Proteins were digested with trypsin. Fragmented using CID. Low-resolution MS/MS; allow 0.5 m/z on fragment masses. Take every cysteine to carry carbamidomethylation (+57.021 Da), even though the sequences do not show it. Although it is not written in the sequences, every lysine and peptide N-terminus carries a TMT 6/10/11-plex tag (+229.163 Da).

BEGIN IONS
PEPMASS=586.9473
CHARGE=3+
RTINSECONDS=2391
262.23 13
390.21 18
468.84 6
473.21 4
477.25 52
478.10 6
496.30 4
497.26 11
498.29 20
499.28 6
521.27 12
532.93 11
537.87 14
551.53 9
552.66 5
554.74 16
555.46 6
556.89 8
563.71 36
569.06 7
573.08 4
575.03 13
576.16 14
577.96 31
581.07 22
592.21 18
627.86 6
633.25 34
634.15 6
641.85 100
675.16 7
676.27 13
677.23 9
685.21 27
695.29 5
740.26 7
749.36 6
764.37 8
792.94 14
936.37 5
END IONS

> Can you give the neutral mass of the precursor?
The value is 1757.820 Da, the product of (m/z − 1.00728) and 3.

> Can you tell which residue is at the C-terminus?
The residue is arginine (R).

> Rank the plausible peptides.
YQSSQGDMGVSQSR, probability 99%

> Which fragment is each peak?
262.23 (y_2); 390.21 (y_3); 468.84 (y_9 2+); 477.25 (y_4); 478.10 (y_4 13C); 498.29 (b_7 2+); 521.27 (b_2); 532.93 (y_10 2+); 554.74 (b_8-H2O 2+); 563.71 (b_8 2+); 576.16 (y_11 2+ or y_5); 581.07 (p-H2O 3+); 592.21 (b_9 2+); 633.25 (y_6); 634.15 (y_6 13C); 641.85 (b_10 2+); 676.27 (b_11-H2O 2+); 685.21 (b_11 2+); 695.29 (b_4); 740.26 (b_12-H2O 2+); 749.36 (b_12 2+); 764.37 (y_7); 792.94 (b_13 2+); 936.37 (y_9)

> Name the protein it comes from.
Protein TANC2 (Tanc2, A2A690), residues 1648 to 1661.

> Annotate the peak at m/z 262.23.
m/z 262.23 is y_2: the last 2 residues (SR), charge 1+.

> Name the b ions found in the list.
b2, b4, b7, b8, b9, b10, b11, b12 and b13.